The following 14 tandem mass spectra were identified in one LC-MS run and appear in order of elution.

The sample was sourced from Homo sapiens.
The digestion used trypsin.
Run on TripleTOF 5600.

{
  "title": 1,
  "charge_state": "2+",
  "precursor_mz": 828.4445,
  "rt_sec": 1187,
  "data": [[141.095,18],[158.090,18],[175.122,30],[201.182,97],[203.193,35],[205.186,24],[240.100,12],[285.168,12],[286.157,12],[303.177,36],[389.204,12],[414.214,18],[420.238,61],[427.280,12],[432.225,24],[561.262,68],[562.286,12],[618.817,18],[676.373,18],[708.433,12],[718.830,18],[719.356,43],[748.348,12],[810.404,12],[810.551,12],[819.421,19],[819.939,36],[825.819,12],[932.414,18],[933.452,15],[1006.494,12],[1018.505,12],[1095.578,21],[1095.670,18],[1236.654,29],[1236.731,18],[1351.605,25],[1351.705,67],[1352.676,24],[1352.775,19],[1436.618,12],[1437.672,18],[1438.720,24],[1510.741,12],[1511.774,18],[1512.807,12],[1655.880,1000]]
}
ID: (+304.21)-DK(+304.21)QDEEQR
Certainty: very high
Other possibilities: none in contention
Formula: C54[13C]14H114N20[15N]2O25 | Monoisotopic mass: 1654.8736 Da | Explained intensity: 65% | Observed mass: 1654.874 Da | Residues whose order the peaks leave open: K2-D4
Peaks accounted for: y1 175.122 | y2 303.177 | y3 432.225 | y4 561.262 | y7 1236.654 | y7 2+ 618.817 | b1 420.238 | y1-NH3 158.090 | y2-H2O 285.168 | y3-H2O 414.214 | prec-NH3 2+ 819.939 | prec 1655.880

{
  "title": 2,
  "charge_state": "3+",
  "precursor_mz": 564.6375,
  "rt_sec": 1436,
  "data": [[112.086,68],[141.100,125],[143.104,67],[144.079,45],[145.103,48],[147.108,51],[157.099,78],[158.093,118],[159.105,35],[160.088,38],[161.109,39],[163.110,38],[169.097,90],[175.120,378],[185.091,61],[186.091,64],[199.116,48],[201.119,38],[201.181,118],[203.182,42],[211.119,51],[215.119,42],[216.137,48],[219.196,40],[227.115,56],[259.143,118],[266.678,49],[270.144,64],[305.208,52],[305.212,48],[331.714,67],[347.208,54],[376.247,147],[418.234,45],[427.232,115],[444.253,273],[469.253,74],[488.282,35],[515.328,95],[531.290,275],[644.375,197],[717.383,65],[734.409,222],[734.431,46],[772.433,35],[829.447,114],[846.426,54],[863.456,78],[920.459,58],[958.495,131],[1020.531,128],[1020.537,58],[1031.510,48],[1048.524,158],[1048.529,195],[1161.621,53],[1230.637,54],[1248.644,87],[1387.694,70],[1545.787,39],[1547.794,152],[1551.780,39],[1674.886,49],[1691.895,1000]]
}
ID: (+304.21)-ARSDEGQLSPATR
Certainty: very high
Other possibilities: none in contention
Formula: C62[13C]7H118N23[15N]O25 | Monoisotopic mass: 1690.8905 Da | Explained intensity: 68% | Observed mass: 1690.891 Da | Residues whose order the peaks leave open: S3-D4, A11-T12
Peaks accounted for: y1 175.120 | y3 347.208 | y4 444.253 | y5 531.290 | y6 644.375 | y7 772.433 | y8 829.447 | y9 958.495 | b1 376.247 | b2 2+ 266.678 | b4 734.409 | b5 863.456 | b6 920.459 | b7 1048.529 | b8 1161.621 | b9 1248.644 | y1-NH3 158.093 | y2-NH3 259.143 | y4-NH3 427.232 | b2-NH3 515.328 | b4-NH3 717.383 | b5-NH3 846.426 | b7-NH3 1031.510 | b9-H2O 1230.637 | a7 1020.537 | prec 1691.895 | PA internal 169.097 | SP internal 185.091 | PAT internal 270.144 | immonium R-NH3 112.086 | tag ion 305.212

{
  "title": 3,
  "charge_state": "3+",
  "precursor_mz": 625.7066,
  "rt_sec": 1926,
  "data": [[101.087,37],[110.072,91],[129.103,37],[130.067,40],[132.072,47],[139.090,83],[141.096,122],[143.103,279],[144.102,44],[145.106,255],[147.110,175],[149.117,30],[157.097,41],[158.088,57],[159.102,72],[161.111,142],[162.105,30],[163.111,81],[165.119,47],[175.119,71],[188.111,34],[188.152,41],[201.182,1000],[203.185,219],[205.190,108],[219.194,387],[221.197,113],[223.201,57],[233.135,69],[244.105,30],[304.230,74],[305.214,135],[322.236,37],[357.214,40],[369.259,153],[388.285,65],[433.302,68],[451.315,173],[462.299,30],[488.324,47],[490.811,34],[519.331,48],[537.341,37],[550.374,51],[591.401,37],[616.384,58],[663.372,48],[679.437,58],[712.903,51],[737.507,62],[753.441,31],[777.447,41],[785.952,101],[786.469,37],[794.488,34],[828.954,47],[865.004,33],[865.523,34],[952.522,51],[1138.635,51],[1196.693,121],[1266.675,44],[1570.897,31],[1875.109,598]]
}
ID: (+304.21)-K(+304.21)WGTDEVK(+304.21)
Certainty: high
Other possibilities: none in contention
Formula: C64[13C]21H139N20[15N]3O23 | Monoisotopic mass: 1874.1030 Da | Explained intensity: 24% | Observed mass: 1874.098 Da | Residues whose order the peaks leave open: T4-D5
Peaks accounted for: y1 451.315 | y3 679.437 | y6 952.522 | b1 737.507 | b1 2+ 369.259 | b2 2+ 462.299 | b3 2+ 490.811 | b5 1196.693 | b6 2+ 663.372 | b7 2+ 712.903 | prec 1875.109 | tag ion 305.214

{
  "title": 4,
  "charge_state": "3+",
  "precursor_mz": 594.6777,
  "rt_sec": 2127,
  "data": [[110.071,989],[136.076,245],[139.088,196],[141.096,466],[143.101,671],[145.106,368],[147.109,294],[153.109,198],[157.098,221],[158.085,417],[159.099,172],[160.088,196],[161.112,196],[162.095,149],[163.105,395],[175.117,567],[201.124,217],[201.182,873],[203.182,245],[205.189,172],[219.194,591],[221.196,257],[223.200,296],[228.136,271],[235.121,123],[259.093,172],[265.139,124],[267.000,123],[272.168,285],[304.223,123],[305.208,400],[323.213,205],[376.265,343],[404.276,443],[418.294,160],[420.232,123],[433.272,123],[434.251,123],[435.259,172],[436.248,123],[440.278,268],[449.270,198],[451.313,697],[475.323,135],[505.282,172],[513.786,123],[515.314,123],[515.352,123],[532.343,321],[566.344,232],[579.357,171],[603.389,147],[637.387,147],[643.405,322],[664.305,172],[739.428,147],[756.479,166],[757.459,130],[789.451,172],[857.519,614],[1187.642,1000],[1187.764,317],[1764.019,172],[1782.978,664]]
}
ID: (+304.21)-VQAQGHTLQVAGLR
Certainty: high
Other possibilities: none in contention
Formula: C70[13C]7H132N25[15N]O22 | Monoisotopic mass: 1781.0215 Da | Explained intensity: 20% | Observed mass: 1781.011 Da | Residues whose order the peaks leave open: Q4-H6, L8-L13
Peaks accounted for: y1 175.117 | y7 756.479 | y8 857.519 | b1 404.276 | b2 532.343 | b3 603.389 | b7 2+ 513.786 | b2-NH3 515.314 | b7-NH3 2+ 505.282 | immonium H 110.071

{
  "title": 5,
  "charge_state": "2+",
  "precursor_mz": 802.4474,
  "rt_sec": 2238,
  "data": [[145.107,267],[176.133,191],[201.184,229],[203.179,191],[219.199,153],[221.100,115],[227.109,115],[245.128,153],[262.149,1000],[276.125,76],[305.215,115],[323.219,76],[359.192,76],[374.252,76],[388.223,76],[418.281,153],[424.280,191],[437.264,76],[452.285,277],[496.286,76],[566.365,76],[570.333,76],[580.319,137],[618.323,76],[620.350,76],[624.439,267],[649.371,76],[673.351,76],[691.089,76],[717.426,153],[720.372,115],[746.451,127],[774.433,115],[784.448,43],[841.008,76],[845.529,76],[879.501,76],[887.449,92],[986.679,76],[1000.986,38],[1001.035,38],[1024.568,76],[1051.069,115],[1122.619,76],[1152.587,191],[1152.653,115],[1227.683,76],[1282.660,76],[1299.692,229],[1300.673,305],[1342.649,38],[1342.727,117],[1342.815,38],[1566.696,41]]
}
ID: (+304.21)-FQHGVIAAVDSR
Certainty: high
Other possibilities: none in contention
Formula: C64[13C]7H114N21[15N]O20 | Monoisotopic mass: 1602.8785 Da | Explained intensity: 30% | Observed mass: 1602.880 Da | Residues whose order the peaks leave open: H3-G4, V5-I6, A7-D10, S11-R12
Peaks accounted for: y2 262.149 | y6 618.323 | y10 1024.568 | b1 452.285 | b4 774.433 | b10 1342.727 | y2-NH3 245.128 | a1 424.280 | tag ion 305.215

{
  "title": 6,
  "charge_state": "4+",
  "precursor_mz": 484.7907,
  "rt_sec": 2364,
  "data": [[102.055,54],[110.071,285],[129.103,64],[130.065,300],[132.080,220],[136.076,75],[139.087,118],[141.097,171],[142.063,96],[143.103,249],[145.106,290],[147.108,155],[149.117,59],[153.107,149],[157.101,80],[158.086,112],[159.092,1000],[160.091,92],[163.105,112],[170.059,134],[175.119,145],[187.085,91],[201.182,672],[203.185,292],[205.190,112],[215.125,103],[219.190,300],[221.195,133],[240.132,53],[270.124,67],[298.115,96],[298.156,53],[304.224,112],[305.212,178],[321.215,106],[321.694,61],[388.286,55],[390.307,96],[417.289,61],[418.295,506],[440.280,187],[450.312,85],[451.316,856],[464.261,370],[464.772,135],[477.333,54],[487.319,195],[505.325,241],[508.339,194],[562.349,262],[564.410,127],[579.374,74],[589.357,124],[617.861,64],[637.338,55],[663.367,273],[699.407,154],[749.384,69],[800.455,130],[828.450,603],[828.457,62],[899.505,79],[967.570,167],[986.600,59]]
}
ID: (+304.21)-LNGLENRVEVGK(+304.21)
Certainty: high
Other possibilities: none in contention
Formula: C70[13C]14H146N24[15N]2O25 | Monoisotopic mass: 1935.1363 Da | Explained intensity: 18% | Observed mass: 1935.134 Da | Residues whose order the peaks leave open: N2-G3, E5-V10
Peaks accounted for: y1 451.316 | y2 508.339 | y8 2+ 617.861 | b1 418.295 | b3 589.357 | a1 390.307 | immonium E 102.055 | tag ion 305.212

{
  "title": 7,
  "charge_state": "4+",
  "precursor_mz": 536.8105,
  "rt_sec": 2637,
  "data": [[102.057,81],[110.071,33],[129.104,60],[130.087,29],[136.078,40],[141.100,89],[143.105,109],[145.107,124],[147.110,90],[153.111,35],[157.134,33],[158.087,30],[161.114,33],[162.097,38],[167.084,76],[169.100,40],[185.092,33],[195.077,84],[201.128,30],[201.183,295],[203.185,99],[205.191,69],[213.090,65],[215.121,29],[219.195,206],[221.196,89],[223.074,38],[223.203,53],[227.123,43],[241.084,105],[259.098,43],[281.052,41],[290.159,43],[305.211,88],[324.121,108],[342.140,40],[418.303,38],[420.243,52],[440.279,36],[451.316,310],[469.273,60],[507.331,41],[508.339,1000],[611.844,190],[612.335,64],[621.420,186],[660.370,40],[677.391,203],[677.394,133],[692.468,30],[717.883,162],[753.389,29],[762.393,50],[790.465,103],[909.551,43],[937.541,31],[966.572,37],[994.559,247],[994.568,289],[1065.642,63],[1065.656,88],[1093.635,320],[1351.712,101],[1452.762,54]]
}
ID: (+304.21)-RTDIFGVEETAIGK(+304.21)
Certainty: very high
Other possibilities: none in contention
Formula: C81[13C]14H158N24[15N]2O29 | Monoisotopic mass: 2143.2098 Da | Explained intensity: 50% | Observed mass: 2143.213 Da | Residues whose order the peaks leave open: R1-D3
Peaks accounted for: y1 451.316 | y2 508.339 | y3 621.420 | y4 692.468 | b3 677.391 | b4 790.465 | b5 937.541 | b5 2+ 469.273 | b6 994.559 | b7 1093.635 | b8 2+ 611.844 | b9 1351.712 | b10 1452.762 | b11 2+ 762.393 | b3-NH3 660.370 | b10-H2O 2+ 717.883 | b11-H2O 2+ 753.389 | a6 966.572 | tag ion 305.211

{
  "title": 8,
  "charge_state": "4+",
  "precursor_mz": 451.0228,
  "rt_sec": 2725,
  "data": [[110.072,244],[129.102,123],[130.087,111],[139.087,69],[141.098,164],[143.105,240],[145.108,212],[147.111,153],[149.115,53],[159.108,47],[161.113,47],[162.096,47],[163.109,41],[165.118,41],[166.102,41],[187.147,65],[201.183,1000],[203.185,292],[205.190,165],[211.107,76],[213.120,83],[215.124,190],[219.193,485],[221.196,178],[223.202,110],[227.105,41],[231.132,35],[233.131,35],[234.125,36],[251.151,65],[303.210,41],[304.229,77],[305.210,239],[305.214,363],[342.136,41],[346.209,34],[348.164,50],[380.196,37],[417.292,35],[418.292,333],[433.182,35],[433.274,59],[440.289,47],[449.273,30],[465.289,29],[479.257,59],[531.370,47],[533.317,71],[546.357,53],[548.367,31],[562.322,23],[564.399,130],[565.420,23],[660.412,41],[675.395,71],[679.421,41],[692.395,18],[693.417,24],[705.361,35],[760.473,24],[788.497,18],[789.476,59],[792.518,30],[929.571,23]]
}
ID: (+304.21)-LDPELHLDIK(+304.21)
Certainty: high
Other possibilities: none in contention
Formula: C68[13C]14H137N19[15N]2O23 | Monoisotopic mass: 1800.0607 Da | Explained intensity: 17% | Observed mass: 1800.062 Da | Residues whose order the peaks leave open: P3-L5, I9-K10
Peaks accounted for: y2 564.399 | y3 679.421 | y4 792.518 | y5 929.571 | y5 2+ 465.289 | y9 2+ 692.395 | b1 418.292 | b2 533.317 | immonium H 110.072 | tag ion 305.210

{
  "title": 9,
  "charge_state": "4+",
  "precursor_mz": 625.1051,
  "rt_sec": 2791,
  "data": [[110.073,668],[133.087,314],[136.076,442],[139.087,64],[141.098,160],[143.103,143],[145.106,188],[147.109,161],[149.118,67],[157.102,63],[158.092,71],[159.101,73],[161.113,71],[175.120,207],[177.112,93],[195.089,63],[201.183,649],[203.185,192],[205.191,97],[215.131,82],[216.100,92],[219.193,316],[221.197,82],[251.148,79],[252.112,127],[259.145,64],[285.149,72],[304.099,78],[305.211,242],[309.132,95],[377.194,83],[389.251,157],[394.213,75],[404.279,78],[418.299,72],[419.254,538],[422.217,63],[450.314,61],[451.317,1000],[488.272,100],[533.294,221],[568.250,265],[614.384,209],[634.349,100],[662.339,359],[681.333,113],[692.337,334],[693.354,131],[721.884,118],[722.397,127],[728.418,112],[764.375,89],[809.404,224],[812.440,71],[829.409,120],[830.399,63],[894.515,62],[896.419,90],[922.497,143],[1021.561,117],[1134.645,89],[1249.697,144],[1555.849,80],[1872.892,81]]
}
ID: (+304.21)-NNEFIVIHNGIITNYK(+304.21)
Certainty: very high
Other possibilities: none in contention
Formula: C100[13C]14H181N29[15N]2O31 | Monoisotopic mass: 2496.3950 Da | Explained intensity: 47% | Observed mass: 2496.391 Da | Residues whose order the peaks leave open: H8-G10, I12-T13
Peaks accounted for: y1 451.317 | y2 614.384 | y3 728.418 | b1 419.254 | b2 533.294 | b3 662.339 | b4 809.404 | b5 922.497 | b6 1021.561 | b7 1134.645 | b10 2+ 721.884 | b11 1555.849 | y4-NH3 812.440 | a3 634.349 | TN internal 216.100 | IH internal 251.148 | HNG internal 309.132 | IHNG internal 422.217 | immonium H 110.073 | immonium Y 136.076 | tag ion 305.211

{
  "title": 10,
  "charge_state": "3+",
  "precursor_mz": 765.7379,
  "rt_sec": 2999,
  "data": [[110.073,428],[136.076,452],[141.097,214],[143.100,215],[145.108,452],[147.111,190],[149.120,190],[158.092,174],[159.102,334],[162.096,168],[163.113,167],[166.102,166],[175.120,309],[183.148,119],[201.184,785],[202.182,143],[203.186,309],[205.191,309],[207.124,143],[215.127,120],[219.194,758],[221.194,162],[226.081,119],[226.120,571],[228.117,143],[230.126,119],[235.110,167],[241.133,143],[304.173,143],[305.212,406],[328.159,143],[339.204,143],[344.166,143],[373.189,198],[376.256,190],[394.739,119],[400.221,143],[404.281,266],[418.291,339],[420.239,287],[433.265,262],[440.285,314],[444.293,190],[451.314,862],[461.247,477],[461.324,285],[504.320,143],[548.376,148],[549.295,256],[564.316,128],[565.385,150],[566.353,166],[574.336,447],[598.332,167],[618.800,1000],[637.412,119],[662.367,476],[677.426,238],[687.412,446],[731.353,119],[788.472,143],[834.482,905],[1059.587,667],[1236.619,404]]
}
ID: (+304.21)-RPTEIC(+45.99)ADPQFIIGGATR
Certainty: high
Other possibilities: none in contention
Formula: C92[13C]7H163N28[15N]O29S2 | Monoisotopic mass: 2294.1818 Da | Explained intensity: 31% | Observed mass: 2294.192 Da | Residues whose order the peaks leave open: R1-E4, I5-D8, P9-Q10, G14-T17
Peaks accounted for: y1 175.120 | y5 461.247 | y6 574.336 | y7 687.412 | y8 834.482 | y10 1059.587 | b4 788.472 | b4 2+ 394.739 | b8 1236.619 | b8 2+ 618.800 | b10 2+ 731.353 | y1-NH3 158.092 | PQF internal 373.189 | tag ion 305.212

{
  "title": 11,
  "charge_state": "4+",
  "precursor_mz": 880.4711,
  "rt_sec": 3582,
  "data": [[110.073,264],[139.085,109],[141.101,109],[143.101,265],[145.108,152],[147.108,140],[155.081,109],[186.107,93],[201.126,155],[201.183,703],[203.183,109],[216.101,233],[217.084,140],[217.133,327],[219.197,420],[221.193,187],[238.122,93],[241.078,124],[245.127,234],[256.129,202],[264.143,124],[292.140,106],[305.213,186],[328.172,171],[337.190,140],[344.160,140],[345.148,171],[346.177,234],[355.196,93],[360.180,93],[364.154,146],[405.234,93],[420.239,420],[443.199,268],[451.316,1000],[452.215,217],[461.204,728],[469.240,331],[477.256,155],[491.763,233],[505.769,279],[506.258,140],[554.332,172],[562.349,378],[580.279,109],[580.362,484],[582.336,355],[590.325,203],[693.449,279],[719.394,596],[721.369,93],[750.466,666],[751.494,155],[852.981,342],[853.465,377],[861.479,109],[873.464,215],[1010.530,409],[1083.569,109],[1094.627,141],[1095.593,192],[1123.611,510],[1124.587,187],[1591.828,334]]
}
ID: (+304.21)-DGIEPGHIPGTVNIPFTDFLSQEGLEK(+304.21)
Certainty: high
Other possibilities: none in contention
Formula: C145[13C]14H248N38[15N]2O49 | Monoisotopic mass: 3517.8554 Da | Explained intensity: 52% | Observed mass: 3517.855 Da | Residues whose order the peaks leave open: I3-E4, P5-G6, P9-N13, P15-E23
Peaks accounted for: y1 451.316 | y2 580.362 | y3 693.449 | y4 750.466 | b1 420.239 | b2 477.256 | b4 719.394 | b6 873.464 | b7 1010.530 | b7 2+ 505.769 | b8 1123.611 | b13 1591.828 | b14 2+ 852.981 | a3 562.349 | PGT internal 256.129 | PGH internal 292.140 | PFT internal 346.177 | PGTV internal 355.196 | FTD internal 364.154 | PFTD internal 461.204 | PGTVN internal 469.240 | immonium H 110.073 | tag ion 305.213

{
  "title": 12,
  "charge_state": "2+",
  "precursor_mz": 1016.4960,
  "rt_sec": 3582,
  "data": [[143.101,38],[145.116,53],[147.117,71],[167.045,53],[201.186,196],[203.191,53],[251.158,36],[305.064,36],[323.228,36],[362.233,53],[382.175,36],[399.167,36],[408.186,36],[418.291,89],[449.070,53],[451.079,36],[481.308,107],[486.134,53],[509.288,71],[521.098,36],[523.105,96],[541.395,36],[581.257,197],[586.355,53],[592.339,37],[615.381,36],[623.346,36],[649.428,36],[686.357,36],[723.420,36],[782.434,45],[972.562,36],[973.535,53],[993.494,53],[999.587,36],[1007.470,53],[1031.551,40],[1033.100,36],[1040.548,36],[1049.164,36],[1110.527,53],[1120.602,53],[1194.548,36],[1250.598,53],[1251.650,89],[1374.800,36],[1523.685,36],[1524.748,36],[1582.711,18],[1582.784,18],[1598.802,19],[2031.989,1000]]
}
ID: (+304.21)-GFGTDEQAIIDC(+45.99)LGSR
Certainty: high
Other possibilities: none in contention
Formula: C78[13C]7H138N23[15N]O29S2 | Monoisotopic mass: 2030.9708 Da | Explained intensity: 45% | Observed mass: 2030.977 Da | Residues whose order the peaks leave open: G3-D5, E6-Q7, I9-D11, C12-R16
Peaks accounted for: y5 581.257 | y9 993.494 | y11 1250.598 | y14 1523.685 | b1 362.233 | b8 1110.527 | b12-H2O 1582.711 | a2 481.308 | prec-H2O 2+ 1007.470 | prec 2031.989

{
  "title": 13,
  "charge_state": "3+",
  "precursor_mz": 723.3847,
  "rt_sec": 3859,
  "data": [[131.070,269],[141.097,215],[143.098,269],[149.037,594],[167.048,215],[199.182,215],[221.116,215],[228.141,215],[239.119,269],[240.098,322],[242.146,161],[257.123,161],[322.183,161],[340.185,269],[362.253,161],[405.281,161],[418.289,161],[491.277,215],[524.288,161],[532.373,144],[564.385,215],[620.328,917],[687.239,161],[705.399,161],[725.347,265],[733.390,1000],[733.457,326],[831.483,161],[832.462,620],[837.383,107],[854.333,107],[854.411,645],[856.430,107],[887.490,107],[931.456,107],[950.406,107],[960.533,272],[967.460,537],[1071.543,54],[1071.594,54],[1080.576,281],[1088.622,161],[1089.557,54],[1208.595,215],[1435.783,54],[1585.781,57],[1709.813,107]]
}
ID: (+304.21)-GEEIVQQLIENSTTFR
Certainty: very high
Other possibilities: none in contention
Formula: C87[13C]7H154N25[15N]O32 | Monoisotopic mass: 2167.1428 Da | Explained intensity: 42% | Observed mass: 2167.132 Da | Residues whose order the peaks leave open: G1-E2, N11-S12, F15-R16
Peaks accounted for: y2 322.183 | y4 524.288 | y6 725.347 | y7 854.411 | y9 1080.576 | b2 491.277 | b3 620.328 | b4 733.390 | b5 832.462 | b6 960.533 | y7-NH3 837.383 | b7-NH3 1071.543 | QQ internal 257.123

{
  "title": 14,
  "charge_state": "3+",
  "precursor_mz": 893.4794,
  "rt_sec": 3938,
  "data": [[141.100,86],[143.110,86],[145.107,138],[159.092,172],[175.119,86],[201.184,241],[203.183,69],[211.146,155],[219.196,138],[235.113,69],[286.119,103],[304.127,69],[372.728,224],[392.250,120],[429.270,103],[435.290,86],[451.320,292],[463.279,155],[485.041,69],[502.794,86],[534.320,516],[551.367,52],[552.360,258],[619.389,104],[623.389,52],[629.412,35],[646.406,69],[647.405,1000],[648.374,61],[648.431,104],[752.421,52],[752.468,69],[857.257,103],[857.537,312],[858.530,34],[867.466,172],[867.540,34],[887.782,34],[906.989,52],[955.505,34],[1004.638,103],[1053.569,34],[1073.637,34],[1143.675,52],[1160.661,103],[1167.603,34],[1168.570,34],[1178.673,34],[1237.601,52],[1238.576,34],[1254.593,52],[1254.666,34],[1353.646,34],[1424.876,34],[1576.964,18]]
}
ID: (+304.21)-SAALPIFSSFVSNWDEATK(+304.21)
Certainty: very high
Other possibilities: none in contention
Formula: C109[13C]14H188N28[15N]2O36 | Monoisotopic mass: 2677.4213 Da | Explained intensity: 55% | Observed mass: 2677.416 Da | Residues whose order the peaks leave open: P5-I6, F7-S9, F10-S12, D15-A17
Peaks accounted for: y1 451.320 | y2 552.360 | y5 867.466 | y6 1053.569 | y7 1167.603 | b1 392.250 | b2 463.279 | b3 534.320 | b4 647.405 | b6 857.537 | b9 1178.673 | y8-NH3 1237.601 | b8-H2O 1073.637 | b9-H2O 1160.661 | a2 435.290 | LP internal 211.146 | immonium W 159.092